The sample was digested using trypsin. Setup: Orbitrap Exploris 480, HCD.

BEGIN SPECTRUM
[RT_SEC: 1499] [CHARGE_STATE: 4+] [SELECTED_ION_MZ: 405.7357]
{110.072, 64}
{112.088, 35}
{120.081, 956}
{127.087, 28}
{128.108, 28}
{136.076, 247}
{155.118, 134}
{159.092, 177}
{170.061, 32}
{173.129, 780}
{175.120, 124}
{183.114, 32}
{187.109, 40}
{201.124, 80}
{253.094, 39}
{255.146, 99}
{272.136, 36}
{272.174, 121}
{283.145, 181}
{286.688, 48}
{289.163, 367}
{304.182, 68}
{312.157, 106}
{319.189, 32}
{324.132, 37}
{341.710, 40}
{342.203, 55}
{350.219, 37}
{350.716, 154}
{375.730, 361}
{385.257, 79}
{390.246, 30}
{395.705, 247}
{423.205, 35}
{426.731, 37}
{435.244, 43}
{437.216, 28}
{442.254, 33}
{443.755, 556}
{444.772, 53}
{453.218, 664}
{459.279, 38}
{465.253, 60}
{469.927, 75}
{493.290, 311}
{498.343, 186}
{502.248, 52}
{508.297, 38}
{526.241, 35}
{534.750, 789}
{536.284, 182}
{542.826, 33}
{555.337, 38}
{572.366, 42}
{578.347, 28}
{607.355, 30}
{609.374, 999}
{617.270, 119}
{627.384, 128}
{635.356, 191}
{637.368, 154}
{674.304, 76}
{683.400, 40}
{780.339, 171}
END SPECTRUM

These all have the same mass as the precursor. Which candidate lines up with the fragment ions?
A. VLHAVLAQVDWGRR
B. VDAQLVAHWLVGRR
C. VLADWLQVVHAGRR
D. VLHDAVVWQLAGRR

(D)

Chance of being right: 0.99
Annotated peaks: H immonium at 110.072 | R-NH3 immonium at 112.088 | W immonium at 159.092 | y1 at 175.120 | y5 2+ at 286.688 | int. HDA at 324.132 | y6-NH3 2+ at 342.203 | b3 at 350.219 | y6 2+ at 350.716 | y7-NH3 2+ at 435.244 | int. LHDA at 437.216 | y4-NH3 at 442.254 | y7 2+ at 443.755 | y4 at 459.279 | b4 at 465.253 | y12 3+ at 469.927 | y8 2+ at 493.290 | b5 at 536.284 | y9 2+ at 542.826 | y5-NH3 at 555.337 | y5 at 572.366 | y10 2+ at 578.347 | a6 at 607.355 | b6 at 635.356 | y6-NH3 at 683.400